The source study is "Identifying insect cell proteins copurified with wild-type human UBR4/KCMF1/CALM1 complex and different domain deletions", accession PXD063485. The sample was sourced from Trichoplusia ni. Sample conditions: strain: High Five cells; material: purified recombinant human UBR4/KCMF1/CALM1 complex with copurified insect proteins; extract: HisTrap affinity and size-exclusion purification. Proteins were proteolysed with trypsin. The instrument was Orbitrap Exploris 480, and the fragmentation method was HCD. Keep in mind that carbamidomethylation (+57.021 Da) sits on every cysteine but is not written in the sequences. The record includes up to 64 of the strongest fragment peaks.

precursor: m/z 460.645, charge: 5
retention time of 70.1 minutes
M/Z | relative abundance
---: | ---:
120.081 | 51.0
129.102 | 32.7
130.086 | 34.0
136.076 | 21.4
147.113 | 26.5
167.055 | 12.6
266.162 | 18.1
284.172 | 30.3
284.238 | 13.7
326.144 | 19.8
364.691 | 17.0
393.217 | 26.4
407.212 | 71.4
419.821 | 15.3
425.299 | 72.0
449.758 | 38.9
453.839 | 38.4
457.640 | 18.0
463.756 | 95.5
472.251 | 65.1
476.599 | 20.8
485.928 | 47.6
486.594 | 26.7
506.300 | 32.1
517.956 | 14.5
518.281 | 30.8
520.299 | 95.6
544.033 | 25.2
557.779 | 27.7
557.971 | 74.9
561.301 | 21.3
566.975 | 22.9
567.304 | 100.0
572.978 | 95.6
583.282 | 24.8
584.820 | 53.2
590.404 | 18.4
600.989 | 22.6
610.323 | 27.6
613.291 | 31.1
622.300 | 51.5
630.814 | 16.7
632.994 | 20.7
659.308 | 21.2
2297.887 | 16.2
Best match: ERLERELLEMRPFQSTHK
Estimated confidence: near certain
Mods: none
Molecular formula: C99H163N31O30S
Calculated mass: 2298.1903 Da
Intensity explained: 54%
Bond coverage: 10 of 17
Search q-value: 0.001
From protein: Actin-related protein 5 (LOC113492746, A0A7E5VD32)
Residues: 566-583
Species: Trichoplusia ni
Precursor neutral mass: 2298.189 Da
Residues the ladder does not order: E1-E6, M10-R11, S15-T16
Assigned peaks: 120.081 F immonium | 129.102 y1-H2O | 130.086 y1-NH3 | 147.113 y1 | 266.162 y2-H2O | 284.172 y2 | 326.144 STH internal | 407.212 b6 2+ | 463.756 b7 2+ | 472.251 y4 | 485.928 b11 3+ | 518.281 b12 3+ | 520.299 b8 2+ | 557.779 y9-NH3 2+ | 567.304 b13 3+ | 583.282 y5-NH3 | 584.820 b9 2+ | 622.300 y10-NH3 2+ | 630.814 y10 2+